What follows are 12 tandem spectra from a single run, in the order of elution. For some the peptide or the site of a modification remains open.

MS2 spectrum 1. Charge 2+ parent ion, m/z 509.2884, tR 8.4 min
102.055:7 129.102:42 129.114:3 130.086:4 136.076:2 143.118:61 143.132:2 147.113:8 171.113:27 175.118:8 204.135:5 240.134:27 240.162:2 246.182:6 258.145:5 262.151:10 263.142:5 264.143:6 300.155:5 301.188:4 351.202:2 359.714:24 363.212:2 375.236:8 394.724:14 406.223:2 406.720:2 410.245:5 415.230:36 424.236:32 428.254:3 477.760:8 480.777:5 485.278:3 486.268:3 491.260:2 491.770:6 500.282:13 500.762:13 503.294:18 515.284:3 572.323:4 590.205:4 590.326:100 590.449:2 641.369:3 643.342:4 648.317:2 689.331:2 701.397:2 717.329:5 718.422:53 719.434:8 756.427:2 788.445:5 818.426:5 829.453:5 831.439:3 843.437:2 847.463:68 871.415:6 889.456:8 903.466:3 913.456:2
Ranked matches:
1. GIEKSQISR (confidence 99%)
Mods: none | Matched intensity: 69% | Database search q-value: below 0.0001 | Protein match: Elongation factor Tu (tuf, F0RA37)
Peak identities: 102.055 imm. E, 129.114 imm. R, 143.118 a2, 171.113 b2, 175.118 y1, 258.145 b5++, 262.151 y2, 300.155 b3, 351.202 y6-NH3++, 359.714 y6++, 375.236 y3, 410.245 b4-H2O, 415.230 y7-H2O++, 424.236 y7++, 428.254 b4, 480.777 y8++, 486.268 y4-NH3, 500.282 parent-H2O++, 503.294 y4, 515.284 b5, 590.326 y5, 643.342 b6, 701.397 y6-NH3, 718.422 y6, 756.427 b7, 829.453 y7-H2O, 847.463 y7
Likely co-fragmented peptide: NDFRPSPGK, charge 2, m/z 509.26; its peaks: 147.113 y1, 204.135 y2, 301.188 y3, 641.369 y6, 717.329 b6, 788.445 y7, 903.466 y8

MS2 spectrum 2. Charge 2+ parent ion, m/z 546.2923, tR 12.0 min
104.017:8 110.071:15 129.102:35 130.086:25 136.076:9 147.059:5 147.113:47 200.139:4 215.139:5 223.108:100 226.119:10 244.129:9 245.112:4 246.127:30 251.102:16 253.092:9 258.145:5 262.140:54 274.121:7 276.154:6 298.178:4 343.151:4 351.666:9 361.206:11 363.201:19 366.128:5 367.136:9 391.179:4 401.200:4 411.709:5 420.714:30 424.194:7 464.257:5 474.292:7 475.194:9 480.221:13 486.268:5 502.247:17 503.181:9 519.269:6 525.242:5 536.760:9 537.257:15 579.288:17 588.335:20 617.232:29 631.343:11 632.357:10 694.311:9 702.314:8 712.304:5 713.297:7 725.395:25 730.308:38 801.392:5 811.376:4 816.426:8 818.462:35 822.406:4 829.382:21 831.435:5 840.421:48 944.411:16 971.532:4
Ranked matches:
1. C[+71.0371]VSVLKDEK (confidence 90%)
Protein match: S1/P1 nuclease (Celly_0503, F0RA09)
Peak identities: 129.102 y1-H2O, 130.086 y1-NH3, 147.059 a1, 147.113 y1, 246.127 a2, 258.145 y2-H2O, 274.121 b2, 276.154 y2, 391.179 y3, 502.247 y4-NH3, 519.269 y4, 632.357 y5, 816.426 b7, 818.462 y7
Likely co-fragmented peptide: SYDHNLVDK, charge 2, m/z 545.76; its peaks: 251.102 b2, 262.140 y2, 361.206 y3, 366.128 b3, 474.292 y4, 588.335 y5, 617.232 b5, 725.395 y6, 730.308 b6, 829.382 b7, 840.421 y7, 944.411 b8

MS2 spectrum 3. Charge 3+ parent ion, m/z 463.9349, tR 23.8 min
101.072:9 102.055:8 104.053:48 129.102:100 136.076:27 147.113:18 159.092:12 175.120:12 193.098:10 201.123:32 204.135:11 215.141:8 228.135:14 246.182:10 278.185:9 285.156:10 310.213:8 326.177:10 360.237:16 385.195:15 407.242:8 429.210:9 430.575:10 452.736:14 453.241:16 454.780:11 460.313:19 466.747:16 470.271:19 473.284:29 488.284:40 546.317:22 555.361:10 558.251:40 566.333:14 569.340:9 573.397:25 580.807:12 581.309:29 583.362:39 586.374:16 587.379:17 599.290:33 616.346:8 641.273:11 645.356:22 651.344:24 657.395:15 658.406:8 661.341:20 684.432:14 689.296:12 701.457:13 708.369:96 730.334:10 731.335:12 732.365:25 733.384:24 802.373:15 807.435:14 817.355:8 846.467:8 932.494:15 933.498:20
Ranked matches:
1. GKNLGIVGYGNIGK (confidence 99%)
Mods: none | Matched intensity: 36% | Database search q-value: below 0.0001 | Protein match: D-3-phosphoglycerate dehydrogenase (Celly_0320, F0RHP6)
Peak identities: 129.102 y1-H2O, 136.076 imm. Y, 147.113 y1, 204.135 y2, 285.156 int. NLG, 326.177 y6++, 453.241 b5-NH3, 470.271 b5, 488.284 y5, 555.361 a6, 566.333 b6-NH3, 583.362 b6, 651.344 y6, 708.369 y7, 807.435 y8
Likely co-fragmented peptide: RNNVDMALNIAR, charge 3, m/z 462.92; its peaks: 175.120 y1, 385.195 b3, 473.284 y4, 599.290 b5, 730.334 b6

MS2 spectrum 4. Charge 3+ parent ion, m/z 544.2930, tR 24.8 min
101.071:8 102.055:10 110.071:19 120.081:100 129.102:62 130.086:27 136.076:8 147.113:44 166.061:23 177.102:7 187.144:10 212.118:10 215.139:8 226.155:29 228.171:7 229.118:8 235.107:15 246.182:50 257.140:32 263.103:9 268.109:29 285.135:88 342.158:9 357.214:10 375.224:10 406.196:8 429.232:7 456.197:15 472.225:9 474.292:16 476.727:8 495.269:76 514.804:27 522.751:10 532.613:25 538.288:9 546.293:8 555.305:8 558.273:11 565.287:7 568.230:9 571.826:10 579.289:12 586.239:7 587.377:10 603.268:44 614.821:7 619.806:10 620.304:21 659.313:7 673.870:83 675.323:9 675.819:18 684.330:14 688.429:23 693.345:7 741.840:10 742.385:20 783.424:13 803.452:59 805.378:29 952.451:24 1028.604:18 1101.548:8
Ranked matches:
1. FHGFNPKDTIVEVK (confidence 99%)
Mods: none | Matched intensity: 72% | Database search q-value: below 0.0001 | Protein match: Kynureninase (kynU, F0RAN9)
Peak identities: 102.055 imm. E, 110.071 imm. H, 120.081 imm. F, 129.102 y1-H2O, 130.086 y1-NH3, 147.113 y1, 187.144 int. TI-CO, 215.139 int. TI, 226.155 int. PK, 228.171 y2-H2O, 229.118 int. VE, 246.182 y2, 257.140 a2, 285.135 b2, 342.158 b3, 357.214 y3-H2O, 375.224 y3, 406.196 b7-NH3++, 429.232 int. DTIV, 456.197 int. HGFN, 472.225 b8++, 474.292 y4, 495.269 y13+++, 514.804 y9++, 522.751 b9++, 538.288 parent-H2O+++, 571.826 y10++, 579.289 b10++, 586.239 b5-NH3, 587.377 y5, 603.268 b5, 673.870 y12++, 688.429 y6, 693.345 b12++, 803.452 y7, 1028.604 y9

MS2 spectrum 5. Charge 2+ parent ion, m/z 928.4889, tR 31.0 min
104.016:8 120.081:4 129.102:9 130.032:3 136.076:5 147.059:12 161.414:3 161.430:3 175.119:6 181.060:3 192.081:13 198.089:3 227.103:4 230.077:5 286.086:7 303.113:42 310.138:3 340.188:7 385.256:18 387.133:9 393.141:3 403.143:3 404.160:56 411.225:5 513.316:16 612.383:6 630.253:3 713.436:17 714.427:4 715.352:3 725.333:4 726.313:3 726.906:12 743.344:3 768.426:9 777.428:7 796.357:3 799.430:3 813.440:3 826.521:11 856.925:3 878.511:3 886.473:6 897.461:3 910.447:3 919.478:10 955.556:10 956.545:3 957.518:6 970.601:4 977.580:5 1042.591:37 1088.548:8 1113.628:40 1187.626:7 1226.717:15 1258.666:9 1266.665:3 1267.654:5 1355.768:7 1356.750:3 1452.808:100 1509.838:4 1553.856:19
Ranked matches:
1. C[+71.0371]QTPELASEITVQPIR (confidence 90%)
Protein match: Uroporphyrinogen decarboxylase (hemE, F0R9P1)
Peak identities: 147.059 a1, 175.119 y1, 227.103 int. PE, 286.086 b2-NH3, 303.113 b2, 340.188 int. PEL, 385.256 y3, 387.133 b3-NH3, 404.160 b3, 411.225 int. PELA, 513.316 y4, 612.383 y5, 630.253 b5, 713.436 y6, 725.333 b6-H2O, 726.313 b6-NH3, 726.906 y13++, 743.344 b6, 768.426 y14-H2O++, 777.428 y14++, 826.521 y7, 919.478 parent-H2O++, 955.556 y8, 1042.591 y9, 1113.628 y10, 1226.717 y11, 1355.768 y12, 1452.808 y13, 1553.856 y14

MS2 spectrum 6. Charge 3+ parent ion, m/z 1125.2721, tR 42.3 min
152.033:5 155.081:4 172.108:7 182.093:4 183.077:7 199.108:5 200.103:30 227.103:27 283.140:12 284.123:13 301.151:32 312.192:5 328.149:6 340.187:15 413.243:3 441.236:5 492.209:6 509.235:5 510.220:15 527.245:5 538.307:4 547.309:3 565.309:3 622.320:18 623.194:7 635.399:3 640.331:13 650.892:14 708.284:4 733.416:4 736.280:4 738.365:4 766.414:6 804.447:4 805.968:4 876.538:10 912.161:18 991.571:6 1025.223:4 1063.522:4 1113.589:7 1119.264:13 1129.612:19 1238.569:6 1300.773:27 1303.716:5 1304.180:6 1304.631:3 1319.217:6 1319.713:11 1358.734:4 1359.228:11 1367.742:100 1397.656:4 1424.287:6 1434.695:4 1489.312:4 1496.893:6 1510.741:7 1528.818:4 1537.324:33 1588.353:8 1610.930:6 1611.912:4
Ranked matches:
1. QATPEIPPMLVLDENDNPVPLVDLQGKFRK (confidence 90%)
Mods: none | Matched intensity: 75% | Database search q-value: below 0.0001 | Protein match: Isoleucine--tRNA ligase (ileS, F0REU4)
Peak identities: 172.108 a2, 182.093 b2-H2O, 183.077 b2-NH3, 199.108 int. TP, 200.103 b2, 227.103 int. PE, 283.140 b3-H2O, 284.123 b3-NH3, 301.151 b3, 328.149 int. TPE, 340.187 int. PEI, 441.236 int. TPEI, 509.235 b5-H2O, 510.220 b5-NH3, 527.245 b5, 538.307 int. PPMLV, 622.320 b6-H2O, 635.399 y5, 640.331 b6, 650.892 y11++, 805.968 y14++, 876.538 y7, 991.571 y8, 1025.223 y27+++, 1119.264 parent-H2O+++, 1300.773 y11, 1319.217 y23++, 1319.713 y23++ isotope, 1358.734 y24-H2O++, 1359.228 y24-NH3++, 1367.742 y24++, 1424.287 y25++, 1496.893 y13, 1528.818 y27-NH3++, 1537.324 y27++, 1610.930 y14

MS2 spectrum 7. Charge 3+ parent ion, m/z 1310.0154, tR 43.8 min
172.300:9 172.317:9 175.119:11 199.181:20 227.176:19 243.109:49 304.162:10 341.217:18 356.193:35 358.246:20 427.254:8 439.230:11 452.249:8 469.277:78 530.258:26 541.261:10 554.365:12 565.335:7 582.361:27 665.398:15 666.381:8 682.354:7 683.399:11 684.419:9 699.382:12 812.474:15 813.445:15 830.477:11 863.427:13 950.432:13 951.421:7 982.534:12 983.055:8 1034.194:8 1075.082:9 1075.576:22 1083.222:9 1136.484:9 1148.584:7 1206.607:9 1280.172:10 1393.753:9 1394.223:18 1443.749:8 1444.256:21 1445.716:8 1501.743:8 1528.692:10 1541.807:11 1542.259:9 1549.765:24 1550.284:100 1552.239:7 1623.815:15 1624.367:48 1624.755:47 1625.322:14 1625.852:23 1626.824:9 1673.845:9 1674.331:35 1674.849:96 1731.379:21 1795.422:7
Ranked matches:
1. IINQITFPDTGAVFFDGEPLKPEHIATIGYLPEER (confidence 90%)
Mods: none | Matched intensity: 37% | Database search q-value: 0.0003 | Protein match: ABC transporter related protein (Celly_0332, F0RHQ8)
Peak identities: 175.119 y1, 199.181 a2, 227.176 b2, 304.162 y2, 341.217 b3, 356.193 int. INQ, 452.249 b4-NH3, 469.277 b4, 530.258 y4, 541.261 int. PDTGAV, 554.365 a5, 565.335 b5-NH3, 582.361 b5, 665.398 b6-H2O, 666.381 b6-NH3, 683.399 b6, 812.474 b7-H2O, 813.445 b7-NH3, 830.477 b7, 863.427 y7, 1075.082 y19++, 1148.584 y10, 1443.749 y26++, 1444.256 y26++ isotope, 1549.765 y28++, 1673.845 y30++

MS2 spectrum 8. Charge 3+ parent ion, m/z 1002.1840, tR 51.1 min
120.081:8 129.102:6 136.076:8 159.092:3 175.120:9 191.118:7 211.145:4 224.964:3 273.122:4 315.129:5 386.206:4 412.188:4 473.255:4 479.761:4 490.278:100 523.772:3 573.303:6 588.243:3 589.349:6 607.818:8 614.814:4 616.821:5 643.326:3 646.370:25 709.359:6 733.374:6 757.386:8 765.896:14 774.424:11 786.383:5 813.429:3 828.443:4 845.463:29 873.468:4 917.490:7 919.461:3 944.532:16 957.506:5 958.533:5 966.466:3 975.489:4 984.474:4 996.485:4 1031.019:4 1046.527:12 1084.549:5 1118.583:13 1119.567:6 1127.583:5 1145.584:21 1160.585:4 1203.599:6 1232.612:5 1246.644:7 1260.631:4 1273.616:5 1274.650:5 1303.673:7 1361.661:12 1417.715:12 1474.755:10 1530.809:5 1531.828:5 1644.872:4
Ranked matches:
1. EANVYRLAEVSANIIDQC[+71.0371]VAQGVPFAR (confidence 90%)
Protein match: succinate dehydrogenase (Celly_1407, F0RHX0)
Peak identities: 120.081 imm. F, 136.076 imm. Y, 175.120 y1, 273.122 int. SAN, 315.129 b3, 386.206 int. SANI, 473.255 y4-NH3, 490.278 y4, 523.772 b9++, 573.303 b10++, 589.349 y5, 607.818 b11-H2O++, 616.821 b11++, 643.326 b12-H2O++, 646.370 y6, 709.359 b13++, 733.374 b6, 765.896 b14++, 774.424 y7, 813.429 b15-H2O++, 828.443 b7-H2O, 845.463 y8, 917.490 b8, 944.532 y9, 1031.019 b18++, 1046.527 b9, 1118.583 y10, 1127.583 b10-H2O, 1145.584 b10, 1232.612 b11, 1246.644 y11, 1303.673 b12, 1361.661 y12, 1417.715 b13, 1474.755 y13, 1530.809 b14

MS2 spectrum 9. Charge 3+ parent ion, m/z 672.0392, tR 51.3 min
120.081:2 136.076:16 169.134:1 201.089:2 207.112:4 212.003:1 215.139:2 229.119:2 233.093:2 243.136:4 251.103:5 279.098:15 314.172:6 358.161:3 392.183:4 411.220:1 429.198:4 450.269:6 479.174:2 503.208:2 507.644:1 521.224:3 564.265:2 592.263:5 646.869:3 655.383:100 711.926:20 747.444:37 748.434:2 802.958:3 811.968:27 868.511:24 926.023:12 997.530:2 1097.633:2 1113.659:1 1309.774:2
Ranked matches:
1. YDLEAIPVVDEIGRLVGR (confidence 90%)
Mods: none | Matched intensity: 93% | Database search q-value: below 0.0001 | Protein match: Magnesium transporter MgtE (Celly_1763, F0RBG5)
Peak identities: 136.076 imm. Y, 201.089 int. EA, 215.139 int. LE-CO, 229.119 int. DL, 243.136 int. LE, 251.103 a2, 279.098 b2, 314.172 int. LEA, 358.161 int. DLE, 392.183 b3, 429.198 int. DLEA, 450.269 y8++, 503.208 b4-H2O, 521.224 b4, 564.265 a5, 592.263 b5, 646.869 y12-NH3++, 655.383 y12++, 711.926 y13++, 747.444 y14++, 802.958 y15-H2O++, 811.968 y15++, 868.511 y16++, 926.023 y17++, 1309.774 y12

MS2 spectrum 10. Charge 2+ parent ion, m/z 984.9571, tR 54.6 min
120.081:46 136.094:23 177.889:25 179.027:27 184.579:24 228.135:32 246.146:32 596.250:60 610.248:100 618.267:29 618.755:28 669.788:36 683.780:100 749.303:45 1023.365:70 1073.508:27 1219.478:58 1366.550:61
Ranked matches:
1. MGDTGHYSC[+71.0371]PVFMLLNL (confidence 90%)
Protein match: GCN5-related N-acetyltransferase (Celly_3298, F0RF98)
Peak identities: 120.081 imm. F, 228.135 y2-H2O, 246.146 y2, 610.248 b11++, 683.780 b12++, 749.303 b13++, 1023.365 b9, 1219.478 b11, 1366.550 b12

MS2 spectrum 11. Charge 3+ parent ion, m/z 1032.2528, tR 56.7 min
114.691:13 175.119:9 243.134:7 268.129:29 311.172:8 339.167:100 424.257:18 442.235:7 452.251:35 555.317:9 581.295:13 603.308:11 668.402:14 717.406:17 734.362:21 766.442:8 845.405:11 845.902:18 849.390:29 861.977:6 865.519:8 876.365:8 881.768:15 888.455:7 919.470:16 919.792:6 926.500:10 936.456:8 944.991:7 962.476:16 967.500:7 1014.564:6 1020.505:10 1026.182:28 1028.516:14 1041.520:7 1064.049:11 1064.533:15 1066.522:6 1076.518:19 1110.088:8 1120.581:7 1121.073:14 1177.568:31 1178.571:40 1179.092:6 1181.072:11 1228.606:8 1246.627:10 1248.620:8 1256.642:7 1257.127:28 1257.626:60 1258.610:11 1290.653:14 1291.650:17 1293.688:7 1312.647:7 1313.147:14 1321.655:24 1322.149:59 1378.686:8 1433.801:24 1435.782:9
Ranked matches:
1. IPSQNLIVLNEVDLIPESLKNAIVSFTK (confidence 60%)
Peak identities: 717.406 y13++, 766.442 b7, 865.519 b8, 1433.801 y13, 1435.782 b13

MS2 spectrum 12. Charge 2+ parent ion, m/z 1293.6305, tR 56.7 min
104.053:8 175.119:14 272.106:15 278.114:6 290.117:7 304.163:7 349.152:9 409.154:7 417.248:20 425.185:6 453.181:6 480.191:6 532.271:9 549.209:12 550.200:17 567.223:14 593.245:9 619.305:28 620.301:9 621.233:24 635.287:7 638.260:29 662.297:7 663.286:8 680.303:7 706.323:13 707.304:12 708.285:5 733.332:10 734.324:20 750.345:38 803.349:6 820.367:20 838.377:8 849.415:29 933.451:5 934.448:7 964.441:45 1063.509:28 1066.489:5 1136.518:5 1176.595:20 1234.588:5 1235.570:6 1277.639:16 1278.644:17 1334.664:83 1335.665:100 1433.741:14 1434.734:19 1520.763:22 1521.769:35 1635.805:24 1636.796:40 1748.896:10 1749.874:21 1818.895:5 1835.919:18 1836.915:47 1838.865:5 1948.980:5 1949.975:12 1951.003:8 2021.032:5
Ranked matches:
1. ASMYNALSLDSVGTLVDVMSDLER (confidence 99%)
Mods: none | Matched intensity: 86% | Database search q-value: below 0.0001 | Protein match: Phosphoserine aminotransferase (serC, F0RCS5)
Peak identities: 104.053 imm. M, 175.119 y1, 272.106 b3-H2O, 278.114 int. YN, 290.117 b3, 304.163 y2, 349.152 int. YNA, 409.154 int. MYN, 417.248 y3, 425.185 a4, 453.181 b4, 480.191 int. MYNA, 532.271 y4, 549.209 b5-H2O, 550.200 b5-NH3, 567.223 b5, 619.305 y5, 621.233 b6-NH3, 638.260 b6, 733.332 b7-H2O, 734.324 b7-NH3, 750.345 y6, 820.367 b8-H2O, 838.377 b8, 849.415 y7, 933.451 b9-H2O, 964.441 y8, 1063.509 y9, 1066.489 b10, 1176.595 y10, 1234.588 b12-H2O, 1235.570 b12-NH3, 1277.639 y11, 1278.644 y11 isotope, 1334.664 y12, 1335.665 y12 isotope, 1433.741 y13, 1434.734 y13 isotope, 1520.763 y14, 1521.769 y14 isotope, 1635.805 y15, 1636.796 y15 isotope, 1818.895 b18-H2O, 1835.919 y17, 1836.915 b18, 1948.980 y18

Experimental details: The study's record names Cellulophaga lytica and Pseudosulfitobacter pseudonitzschiae. Recorded for this sample: material: cells from agar colonies; medium: RMAR agar (1.2% agar). Digestion of the proteins employed trypsin. Instrument = Orbitrap Exploris 480; fragmentation = HCD.